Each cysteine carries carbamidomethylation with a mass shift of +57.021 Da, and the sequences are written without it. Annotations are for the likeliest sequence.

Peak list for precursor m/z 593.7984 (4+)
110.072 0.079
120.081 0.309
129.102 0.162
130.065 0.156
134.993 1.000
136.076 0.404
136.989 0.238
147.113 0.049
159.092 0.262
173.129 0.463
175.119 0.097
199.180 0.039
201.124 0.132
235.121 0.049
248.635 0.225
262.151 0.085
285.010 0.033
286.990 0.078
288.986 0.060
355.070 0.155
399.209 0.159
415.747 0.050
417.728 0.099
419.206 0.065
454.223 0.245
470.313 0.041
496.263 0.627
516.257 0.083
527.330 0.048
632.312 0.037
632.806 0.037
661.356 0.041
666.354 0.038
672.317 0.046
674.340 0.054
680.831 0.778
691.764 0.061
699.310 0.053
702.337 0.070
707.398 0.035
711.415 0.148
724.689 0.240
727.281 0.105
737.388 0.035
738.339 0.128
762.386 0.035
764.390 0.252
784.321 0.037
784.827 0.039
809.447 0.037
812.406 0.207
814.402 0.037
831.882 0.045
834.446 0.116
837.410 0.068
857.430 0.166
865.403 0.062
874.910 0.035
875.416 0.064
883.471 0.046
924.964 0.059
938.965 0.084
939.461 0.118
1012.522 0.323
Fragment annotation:
ion	m/z
y(1)	175.119
y(2)	262.151
y(3)	399.209
y(4)	496.263
y(4)^2	248.635
y(10)^2	680.831
y(10)^3	454.223
y(11)^2	738.339
y(17)^3	724.689
y(18)^3	762.386
b(2)	201.124
b(4)	470.313
b(5)	527.330
b(7)	711.415
b(9)	1012.522
b(13)^2	764.390
b(14)^2	857.430
b(15)^2	938.965
y(10)-NH3^2	672.317
a(2)	173.129
internal PH	235.121
internal FRD	419.206
internal DPFR	516.257
internal PFRDW	702.337
internal PFRDWY	865.403
Imm-H	110.072
Imm-F	120.081
Imm-Y	136.076
Imm-W	159.092
b(15)^2 iso1	939.461
Plausible peptides: {"SLLRGPSWDPFRDWYPHSR": "99%"}
PTMs: none | Calculated mass: 2371.1610 Da | Mass error: +1.5 ppm | Cleavages seen: 13 of 18 | Precursor neutral mass: 2371.164 Da | Order not fixed by the main ion series: L3-R4, P6-S7, P10-D13

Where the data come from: The sample comes from Homo sapiens. The sample: run type: fraction series; material: ureter tissue; clinical group: healthy; extract: whole tissue protein extract, OFFGel isoelectric focusing prefractionation, tryptic digest; method: Q Exactive, 120 min reversed-phase gradient, DDA; fraction: OFFGel fraction 6. The spectra were recorded with HCD fragmentation.